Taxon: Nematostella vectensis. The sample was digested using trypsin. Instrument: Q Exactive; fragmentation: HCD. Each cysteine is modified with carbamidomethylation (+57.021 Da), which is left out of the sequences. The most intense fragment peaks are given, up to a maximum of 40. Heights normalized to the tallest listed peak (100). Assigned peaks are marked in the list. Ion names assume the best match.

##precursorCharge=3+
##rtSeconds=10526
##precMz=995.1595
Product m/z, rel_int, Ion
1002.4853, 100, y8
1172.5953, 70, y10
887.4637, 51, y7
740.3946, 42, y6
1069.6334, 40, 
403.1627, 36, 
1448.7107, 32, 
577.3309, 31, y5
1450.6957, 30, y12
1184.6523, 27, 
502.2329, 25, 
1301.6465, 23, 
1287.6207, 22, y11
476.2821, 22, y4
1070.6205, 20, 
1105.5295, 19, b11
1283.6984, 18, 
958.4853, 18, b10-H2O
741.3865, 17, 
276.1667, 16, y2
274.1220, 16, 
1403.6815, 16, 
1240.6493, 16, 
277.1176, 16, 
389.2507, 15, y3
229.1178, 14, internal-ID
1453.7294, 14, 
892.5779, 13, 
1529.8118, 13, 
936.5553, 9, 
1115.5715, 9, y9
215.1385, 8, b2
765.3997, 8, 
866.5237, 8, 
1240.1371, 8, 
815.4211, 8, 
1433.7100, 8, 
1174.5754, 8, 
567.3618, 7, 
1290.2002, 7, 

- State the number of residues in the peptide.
  It contains 27 residues.

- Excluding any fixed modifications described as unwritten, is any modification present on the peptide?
  No.

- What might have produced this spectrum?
    TLSSSTQASIEIDSLYDGIDFYTSITR (confidence 90%)

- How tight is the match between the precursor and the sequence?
  The m/z should be 995.1521 in theory, so the error is +7.4 ppm.

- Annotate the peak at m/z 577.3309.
  Ion y5 is the peak at m/z 577.3309: the last 5 residues (TSITR), charge 1+.